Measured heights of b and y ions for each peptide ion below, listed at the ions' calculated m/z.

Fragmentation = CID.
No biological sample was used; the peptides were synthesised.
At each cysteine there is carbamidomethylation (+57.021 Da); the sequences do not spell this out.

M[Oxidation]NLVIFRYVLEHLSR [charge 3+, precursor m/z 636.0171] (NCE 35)
766.441:100 "y12^2"
716.907:58 "y11^2"
822.950:39 "b13^2"
375.170:24 "b3"
754.421:21 "y6"
660.365:19 "y10^2"
512.294:13 "y4"
262.086:12 "b2"
880.004:12 "y14^2"
586.830:7 "y9^2"
474.238:6 "b4"
527.281:6 "b8^2"
576.815:6 "b9^2"
587.322:6 "b5"
641.337:6 "y5"
377.714:4 "y6^2"
866.466:4 "b14^2"
445.749:3 "b7^2"
697.879:3 "b11^2"
853.489:3 "y7"
890.492:3 "b7"
256.651:2 "y4^2"
508.780:2 "y8^2"
734.391:2 "b6"
1016.552:2 "y8"
1053.555:2 "b8"
1152.623:2 "b9"
427.248:1 "y7^2"

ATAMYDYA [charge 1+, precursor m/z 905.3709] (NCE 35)
816.323:100 "b7"
653.260:34 "b6"
538.233:13 "b5"
531.209:9 "y4"
662.249:8 "y5"
733.286:8 "y6"
834.334:3 "y7"
375.170:2 "b4"

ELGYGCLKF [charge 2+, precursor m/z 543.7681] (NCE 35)
624.317:100 "y5"
844.402:51 "y7"
294.181:42 "y2"
166.086:38 "y1"
921.450:23 "b8"
793.355:22 "b7"
461.229:19 "b8^2"
407.265:18 "y3"
422.705:18 "y7^2"
520.240:15 "b5"
243.134:14 "b2"
463.219:10 "b4"
567.296:10 "y4"
680.271:10 "b6"
394.194:8 "y6^2"
787.381:8 "y6"
300.155:5 "b3"
284.152:4 "y4^2"

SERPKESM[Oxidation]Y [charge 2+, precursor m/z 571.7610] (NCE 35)
373.183:100 "b3"
463.724:78 "y7^2"
481.224:67 "b8^2"
727.373:67 "b6"
770.339:67 "y6"
598.331:44 "b5"
329.117:33 "y2"
416.149:33 "y3"
814.405:33 "b7"
407.706:11 "b7^2"
470.236:11 "b4"

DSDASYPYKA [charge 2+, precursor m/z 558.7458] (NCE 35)
478.266:100 "y4"
501.232:86 "y9^2"
514.222:62 "b9^2"
639.226:50 "b6"
389.130:48 "b4"
641.329:40 "y5"
728.361:40 "y6"
476.162:26 "b5"
899.342:26 "b8"
914.425:26 "y8"
799.398:17 "y7"
318.093:16 "b3"
218.150:14 "y2"
457.716:12 "y8^2"
203.066:9 "b2"
381.213:7 "y3"
736.278:5 "b7"
1027.437:5 "b9"

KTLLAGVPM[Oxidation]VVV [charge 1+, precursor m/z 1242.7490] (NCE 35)
683.445:100 "b7"
1125.670:49 "b11"
1026.602:23 "b10"
560.311:16 "y5"
527.355:5 "b5"
716.401:4 "y7"
927.533:3 "b9"
584.377:2 "b6"
780.498:2 "b8"
787.438:1 "y8"

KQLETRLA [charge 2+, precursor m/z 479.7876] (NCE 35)
702.414:100 "y6"
830.473:98 "y7"
460.288:37 "y4"
589.330:30 "y5"
435.264:16 "b7^2"
370.245:12 "b3"
257.161:9 "b2"
499.287:7 "b4"
378.722:6 "b6^2"
415.740:6 "y7^2"
359.240:4 "y3"
203.139:1 "y2"
756.436:1 "b6"

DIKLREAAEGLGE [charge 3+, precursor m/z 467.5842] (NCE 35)
598.835:100 "b11^2"
627.346:62 "b12^2"
205.082:26 "y2"
626.398:22 "b5"
449.261:18 "b8^2"
148.060:12 "y1"
513.783:11 "b9^2"
542.293:11 "b10^2"
586.817:5 "y11^2"
229.118:4 "b2"
643.359:3 "y12^2"
318.166:2 "y3"
375.187:2 "y4"
413.743:2 "b7^2"
504.230:2 "y5"
522.770:2 "y10^2"
357.213:1 "b3"
575.267:1 "y6"

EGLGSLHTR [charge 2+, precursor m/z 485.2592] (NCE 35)
670.363:100 "y6"
413.226:70 "y3"
420.738:60 "y8^2"
276.167:47 "y2"
392.227:44 "y7^2"
526.310:42 "y4"
335.685:37 "y6^2"
613.342:37 "y5"
694.352:21 "b7"
187.071:16 "b2"
175.119:12 "y1"
300.155:7 "b3"
307.174:7 "y5^2"
783.447:7 "y7"
795.400:7 "b8"
357.177:5 "b4"
398.203:5 "b8^2"
444.209:5 "b5"
557.293:5 "b6"

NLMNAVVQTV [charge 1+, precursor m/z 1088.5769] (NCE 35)
971.498:100 "b9"
742.392:72 "b7"
643.323:64 "b6"
870.450:43 "b8"
544.255:16 "b5"
861.450:10 "y8"
730.409:7 "y7"
545.329:4 "y5"
616.366:3 "y6"
359.175:2 "b3"
446.261:2 "y4"
347.193:1 "y3"
473.218:1 "b4"
974.534:1 "y9"

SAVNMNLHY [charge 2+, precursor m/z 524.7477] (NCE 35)
445.713:100 "y7^2"
791.350:88 "y6"
546.267:36 "y4"
890.419:34 "y7"
677.308:33 "y5"
434.211:31 "b8^2"
258.145:19 "b3"
319.140:16 "y2"
503.228:14 "b5"
182.081:9 "y1"
867.414:9 "b8"
372.188:8 "b4"
432.224:8 "y3"
159.076:7 "b2"
730.355:6 "b7"
481.232:4 "y8^2"
396.179:2 "y6^2"
617.271:2 "b6"

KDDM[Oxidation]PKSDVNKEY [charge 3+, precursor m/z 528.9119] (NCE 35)
728.817:100 "y12^2"
637.806:32 "b11^2"
702.327:32 "b12^2"
671.303:29 "y11^2"
467.203:19 "b8^2"
573.758:19 "b10^2"
182.081:13 "y1"
603.244:13 "b5"
613.790:13 "y10^2"
652.330:13 "y5"
854.389:13 "y7"
359.156:10 "b3"
311.124:6 "y2"
409.689:6 "b7^2"
439.219:6 "y3"
506.192:6 "b4"
540.272:6 "y9^2"
553.262:6 "y4"
731.339:6 "b6"
767.357:6 "y6"
366.173:3 "b6^2"
491.746:3 "y8^2"

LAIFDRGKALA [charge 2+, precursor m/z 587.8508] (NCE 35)
543.327:100 "b10^2"
495.790:95 "y9^2"
486.785:68 "b9^2"
531.309:62 "y10^2"
901.525:62 "b8"
560.308:43 "b5"
877.489:41 "y8"
451.266:38 "b8^2"
402.271:27 "y4"
439.248:27 "y8^2"
615.394:27 "y6"
972.562:27 "b9"
730.421:22 "y7"
990.573:19 "y9"
185.128:16 "b2"
445.281:14 "b4"
716.409:14 "b6"
298.213:11 "b3"
387.219:11 "b7^2"
459.293:11 "y5"
773.430:11 "b7"
203.139:8 "y2"
358.708:8 "b6^2"
1061.610:5 "y10"

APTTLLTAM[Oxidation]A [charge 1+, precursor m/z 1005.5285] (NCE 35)
916.481:100 "b9"
769.445:94 "b8"
597.361:48 "b6"
698.408:40 "b7"
522.259:21 "y5"
484.277:16 "b5"
635.343:15 "y6"
837.439:11 "y8"
736.391:10 "y7"
934.491:5 "y9"
409.175:3 "y4"
371.193:2 "b4"